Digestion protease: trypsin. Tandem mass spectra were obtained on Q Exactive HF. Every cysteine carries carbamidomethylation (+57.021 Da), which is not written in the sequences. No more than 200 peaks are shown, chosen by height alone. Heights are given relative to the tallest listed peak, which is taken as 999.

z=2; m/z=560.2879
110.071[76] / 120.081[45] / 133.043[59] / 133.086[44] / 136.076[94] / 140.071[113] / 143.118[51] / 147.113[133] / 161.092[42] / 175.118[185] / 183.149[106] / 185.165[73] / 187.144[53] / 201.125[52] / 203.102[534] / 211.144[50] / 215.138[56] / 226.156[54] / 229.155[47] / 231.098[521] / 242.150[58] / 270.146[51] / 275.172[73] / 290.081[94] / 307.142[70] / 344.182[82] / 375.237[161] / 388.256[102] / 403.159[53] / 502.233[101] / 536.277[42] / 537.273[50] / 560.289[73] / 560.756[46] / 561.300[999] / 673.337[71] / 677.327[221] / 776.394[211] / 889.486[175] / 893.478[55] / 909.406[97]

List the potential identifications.
TELVCELQK 0.99

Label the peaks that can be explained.
* 133.043 = immonium C(cam)
* 147.113 = y1
* 203.102 = a2
* 231.098 = b2
* 242.150 = internal LQ
* 275.172 = y2
* 290.081 = internal CE
* 344.182 = b3
* 388.256 = y3
* 502.233 = internal ELVC
* 560.289 = parent++
* 677.327 = y5
* 776.394 = y6
* 889.486 = y7